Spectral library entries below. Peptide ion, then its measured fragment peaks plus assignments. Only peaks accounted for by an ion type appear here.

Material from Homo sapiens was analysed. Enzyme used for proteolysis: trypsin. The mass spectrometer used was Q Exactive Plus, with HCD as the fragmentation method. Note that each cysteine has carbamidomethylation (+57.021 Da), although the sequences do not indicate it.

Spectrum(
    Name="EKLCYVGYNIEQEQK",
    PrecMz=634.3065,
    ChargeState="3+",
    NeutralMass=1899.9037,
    MZ=[136.08, 240.13, 258.14, 532.27, 643.30, 661.31, 694.32, 774.40, 850.41, 888.45, 1127.51],
    h=[1.000, 0.171, 0.177, 0.182, 0.178, 0.582, 0.131, 0.239, 0.136, 0.260, 0.168],
    assignment=["imm. Y", "b(2)-H2O", "b(2)", "y(4)", "y(5)-H2O", "y(5)", "b(5)", "y(6)", "b(7)", "y(7)", "b(9)"]
)
Chance of being right: 0.99

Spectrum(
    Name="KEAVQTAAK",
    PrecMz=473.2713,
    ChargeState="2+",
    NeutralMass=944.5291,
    MZ=[84.08, 129.10, 130.09, 147.11, 218.15, 240.13, 390.23, 464.76, 617.36, 688.40, 799.42, 817.44],
    h=[1.000, 0.706, 0.088, 0.205, 0.084, 0.094, 0.082, 0.170, 0.082, 0.286, 0.087, 0.309],
    assignment=["imm. K-NH3", "y(1)-H2O", "y(1)-NH3", "y(1)", "y(2)", "b(2)-H2O", "y(4)", "prec-NH3(2+)", "y(6)", "y(7)", "b(8)", "y(8)"]
)
Chance of being right: 0.99